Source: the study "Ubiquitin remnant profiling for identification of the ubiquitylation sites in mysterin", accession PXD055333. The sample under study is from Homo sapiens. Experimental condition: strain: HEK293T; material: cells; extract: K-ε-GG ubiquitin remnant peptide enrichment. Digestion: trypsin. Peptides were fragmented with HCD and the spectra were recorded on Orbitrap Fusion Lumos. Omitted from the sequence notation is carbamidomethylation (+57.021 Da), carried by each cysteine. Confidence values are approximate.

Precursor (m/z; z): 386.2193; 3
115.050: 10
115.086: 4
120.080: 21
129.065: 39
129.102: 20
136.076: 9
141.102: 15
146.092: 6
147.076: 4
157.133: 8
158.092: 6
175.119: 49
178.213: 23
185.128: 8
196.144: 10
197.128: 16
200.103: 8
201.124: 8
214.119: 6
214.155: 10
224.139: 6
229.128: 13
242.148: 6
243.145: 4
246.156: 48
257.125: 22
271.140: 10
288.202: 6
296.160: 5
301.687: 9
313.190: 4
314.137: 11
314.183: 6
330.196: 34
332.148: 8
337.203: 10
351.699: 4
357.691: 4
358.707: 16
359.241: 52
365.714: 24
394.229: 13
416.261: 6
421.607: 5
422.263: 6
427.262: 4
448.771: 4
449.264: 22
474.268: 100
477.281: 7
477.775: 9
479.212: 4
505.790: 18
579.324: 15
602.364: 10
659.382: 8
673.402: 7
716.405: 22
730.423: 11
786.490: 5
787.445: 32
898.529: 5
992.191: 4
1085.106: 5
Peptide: GAQLAK(gg)DIAR (secure, 99%)
PTMs: a diglycine remnant of ubiquitin on K6
Chemical formula: C48H85N17O16
Calculated monoisotopic mass: 1155.6360 Da
Mass error: +0.0 ppm
Matched intensity: 53%
Bonds covered: 8 of 9
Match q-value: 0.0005
From protein: U2 small nuclear ribonucleoprotein A' (SNRPA1, P09661)
Position in protein: 167-176
Taxon: Homo sapiens
Residues the ladder does not order: G1-A2
Fragment ions: 175.119 = y1, 246.156 = y2, 359.241 = y3, 474.268 = y4, 716.405 = y5, 358.707 = y5(2+), 787.445 = y6, 394.229 = y6(2+), 129.065 = b2, 257.125 = b3, 158.092 = y1-NH3, 505.790 = y8-H2O(2+), 229.128 = a3, 157.133 = int(LA-CO), 185.128 = int(LA), 200.103 = int(AQ), 214.155 = int(QL-CO), 242.148 = int(QL), 314.183 = int(AK(gg))